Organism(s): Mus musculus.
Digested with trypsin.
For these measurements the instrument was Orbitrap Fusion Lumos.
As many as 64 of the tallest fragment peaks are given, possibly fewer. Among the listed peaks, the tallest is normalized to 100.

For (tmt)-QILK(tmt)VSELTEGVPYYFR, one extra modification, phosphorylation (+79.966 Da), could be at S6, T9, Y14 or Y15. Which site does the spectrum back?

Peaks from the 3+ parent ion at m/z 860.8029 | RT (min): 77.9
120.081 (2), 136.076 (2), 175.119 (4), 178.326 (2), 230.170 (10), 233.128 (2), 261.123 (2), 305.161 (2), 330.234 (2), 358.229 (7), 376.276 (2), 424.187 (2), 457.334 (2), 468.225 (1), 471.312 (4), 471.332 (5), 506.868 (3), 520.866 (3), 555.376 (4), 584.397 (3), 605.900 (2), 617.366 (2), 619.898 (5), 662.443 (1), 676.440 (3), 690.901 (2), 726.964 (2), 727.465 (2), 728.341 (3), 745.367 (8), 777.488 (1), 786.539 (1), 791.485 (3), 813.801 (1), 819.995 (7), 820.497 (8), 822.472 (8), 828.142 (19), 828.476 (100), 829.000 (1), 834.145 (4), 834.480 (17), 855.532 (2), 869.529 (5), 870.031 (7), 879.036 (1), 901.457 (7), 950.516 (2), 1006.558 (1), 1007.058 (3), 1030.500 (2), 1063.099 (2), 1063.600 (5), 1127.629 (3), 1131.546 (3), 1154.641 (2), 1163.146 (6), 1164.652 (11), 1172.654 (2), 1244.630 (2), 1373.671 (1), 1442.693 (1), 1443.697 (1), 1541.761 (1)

The modified site is S6, giving (tmt)-QILK(tmt)VS(ph)ELTEGVPYYFR. Putting the modification on S6 matches y9 at 1131.546, y10 at 1244.630 and y11 at 1373.671; putting it on T9 does not. Looking at y5 at 745.367, y7 at 901.457 and y9 at 1131.546, the match is with S6, not with Y14. Ion(s) y5 at 745.367, y7 at 901.457 and y9 at 1131.546: match for S6, no match for Y15.

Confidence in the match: 99%
Annotation: 175.119 [y1]; 745.367 [y5]; 901.457 [y7]; 1030.500 [y8]; 1131.546 [y9]; 1244.630 [y10]; 1373.671 [y11]; 358.229 [b1]; 471.312 [b2]; 584.397 [b3]; 471.332 [b4 2+]; 520.866 [b5 2+]; 305.161 [y2-NH3]; 468.225 [y3-NH3]; 728.341 [y5-NH3]; 1442.693 [y12-H3PO4]; 1541.761 [y13-H3PO4]; 1006.558 [y15-H3PO4 2+]; 1063.099 [y16-H3PO4 2+]; 555.376 [b6-H3PO4 2+]; 619.898 [b7-H3PO4 2+]; 676.440 [b8-H3PO4 2+]; 726.964 [b9-H3PO4 2+]; 791.485 [b10-H3PO4 2+]; 819.995 [b11-H3PO4 2+]; 869.529 [b12-H3PO4 2+]; 330.234 [a1]; 828.142 [prec-H3PO4 3+]; 424.187 [internal PYY]; 120.081 [immonium F]; 136.076 [immonium Y]; 230.170 [intact tag]; 727.465 [b9-H3PO4 2+ isotope]; 820.497 [b11-H3PO4 2+ isotope]; 870.031 [b12-H3PO4 2+ isotope]; 1443.697 [y12-H3PO4 isotope]